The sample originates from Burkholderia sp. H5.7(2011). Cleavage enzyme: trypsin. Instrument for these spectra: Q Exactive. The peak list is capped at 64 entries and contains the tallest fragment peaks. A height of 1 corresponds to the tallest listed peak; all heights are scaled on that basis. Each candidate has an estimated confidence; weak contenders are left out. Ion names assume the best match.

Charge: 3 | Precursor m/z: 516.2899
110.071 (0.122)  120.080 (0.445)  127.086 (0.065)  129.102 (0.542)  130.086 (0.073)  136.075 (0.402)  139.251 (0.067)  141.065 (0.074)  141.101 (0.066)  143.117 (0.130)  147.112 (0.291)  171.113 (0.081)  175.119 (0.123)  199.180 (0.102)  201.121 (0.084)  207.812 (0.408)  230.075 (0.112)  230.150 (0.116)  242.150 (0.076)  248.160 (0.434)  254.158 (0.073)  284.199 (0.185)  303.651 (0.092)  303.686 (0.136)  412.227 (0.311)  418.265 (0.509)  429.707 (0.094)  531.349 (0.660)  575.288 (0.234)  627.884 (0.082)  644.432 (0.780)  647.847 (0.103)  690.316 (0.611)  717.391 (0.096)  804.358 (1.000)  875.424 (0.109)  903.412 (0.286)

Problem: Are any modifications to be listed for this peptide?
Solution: None to report.

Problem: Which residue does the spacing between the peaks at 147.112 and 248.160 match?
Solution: The two peaks differ by 101.048; this matches threonine (T), residue mass 101.048.

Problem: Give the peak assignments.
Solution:
y1 +K 147.11
y2 +T 248.16
y4 +GI 418.27
y5 +L 531.35
y6 +L 644.43
b2 +RP 254.16
b4 +AS 412.23
b5 +Y 575.29
b6 +D 690.32
b7 +N 804.36
b8 +V 903.41
y1-H2O 129.10
y1-NH3 130.09
y2-H2O 230.15
y4-NH3^2+ 201.12
int(LG-CO) 143.12
int(LG) 171.11
int(DN) 230.08
immonium Y 136.08

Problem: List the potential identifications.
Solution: RPASYDNVLLGITK - 99%